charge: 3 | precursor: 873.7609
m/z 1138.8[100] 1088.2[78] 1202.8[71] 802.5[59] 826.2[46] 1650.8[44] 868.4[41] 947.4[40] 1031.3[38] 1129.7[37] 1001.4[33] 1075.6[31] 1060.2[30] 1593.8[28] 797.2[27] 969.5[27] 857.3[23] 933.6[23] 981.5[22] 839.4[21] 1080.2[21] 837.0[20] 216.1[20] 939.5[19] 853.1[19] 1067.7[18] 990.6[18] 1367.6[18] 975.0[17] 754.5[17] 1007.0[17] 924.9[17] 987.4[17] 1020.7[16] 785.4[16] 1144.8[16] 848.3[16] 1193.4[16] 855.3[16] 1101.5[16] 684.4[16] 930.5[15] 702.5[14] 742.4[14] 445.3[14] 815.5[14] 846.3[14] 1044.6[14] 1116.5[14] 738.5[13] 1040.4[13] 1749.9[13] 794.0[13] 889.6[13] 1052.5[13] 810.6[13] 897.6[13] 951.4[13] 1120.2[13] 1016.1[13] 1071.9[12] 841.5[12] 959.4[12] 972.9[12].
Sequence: SQKTGGPVDVGPEYEKNMNEQIAK, 0.99
Intensity explained: 52%
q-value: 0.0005
Taxon: Pogona vitticeps
Residues whose order the peaks leave open: S1-Q2, P7-D9, P12-E13, Y14-E15, N17-M18, N19-K24
Fragment annotation: 702.5 [y6], 947.4 [y8], 1075.6 [y9], 1367.6 [y11], 1593.8 [y13], 1650.8 [y14], 826.2 [y14(2+)], 1749.9 [y15], 1031.3 [y18(2+)], 1088.2 [y20(2+)], 1138.8 [y21(2+)], 1202.8 [y22(2+)], 802.5 [y22(3+)], 216.1 [b2], 445.3 [b4], 969.5 [b10], 837.0 [b16(2+)], 959.4 [b18(2+)], 815.5 [y7-H2O], 930.5 [y8-NH3], 1129.7 [y21-H2O(2+)], 738.5 [b8-NH3], 684.4 [y6-H2O or y11(2+)], 951.4 [b10-H2O or b18-NH3(2+)]

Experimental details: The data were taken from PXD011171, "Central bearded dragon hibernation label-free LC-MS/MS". The sample was taken from Pogona vitticeps. Protease for the digest: trypsin. Measured on Orbitrap Fusion Lumos. Fragment m/z values are accurate only to about 0.5.